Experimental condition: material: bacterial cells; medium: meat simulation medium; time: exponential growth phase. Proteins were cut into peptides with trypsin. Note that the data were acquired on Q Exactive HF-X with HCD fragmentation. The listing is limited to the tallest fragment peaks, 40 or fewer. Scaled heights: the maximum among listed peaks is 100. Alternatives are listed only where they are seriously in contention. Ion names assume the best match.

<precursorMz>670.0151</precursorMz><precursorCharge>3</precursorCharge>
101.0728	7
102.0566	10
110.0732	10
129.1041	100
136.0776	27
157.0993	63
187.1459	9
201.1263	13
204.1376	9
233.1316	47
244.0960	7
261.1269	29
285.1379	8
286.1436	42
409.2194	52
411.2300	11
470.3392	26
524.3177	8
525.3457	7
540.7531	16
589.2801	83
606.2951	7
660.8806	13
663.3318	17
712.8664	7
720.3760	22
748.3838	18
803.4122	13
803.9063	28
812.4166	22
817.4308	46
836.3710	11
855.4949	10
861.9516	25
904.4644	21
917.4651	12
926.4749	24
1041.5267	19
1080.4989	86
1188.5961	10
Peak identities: 720.38 (y6), 817.43 (y7), 409.22 (y7^2+), 904.46 (y8), 1041.53 (y9), 1188.60 (y10), 663.33 (y11^2+), 712.87 (y12^2+), 748.38 (y13^2+), 812.42 (y14^2+), 861.95 (y15^2+), 926.47 (y16^2+), 157.10 (b2), 286.14 (b3), 917.47 (b17^2+), 606.30 (y5-17), 803.91 (y14-17^2+), 803.41 (b8-17), 129.10 (a2), 233.13 (internal PY-28), 261.13 (internal PY), 285.14 (internal HF), 101.07 (imm. Q), 102.06 (imm. E), 110.07 (imm. H), 136.08 (imm. Y)
Sequence: GVEVQAVHFHSPPYTSPR (0.99)
Modified residues: none
Formula: C91H134N26O26
Mass error: +13.5 ppm
Bond coverage: 12 of 17
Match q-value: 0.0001
Source protein: Probable tRNA sulfurtransferase (thiI, A0AAW9JY19)
Position in protein: 201-218
Precursor neutral mass: 2007.023 Da
Stretches of unproven order: G1-V2, P13-P17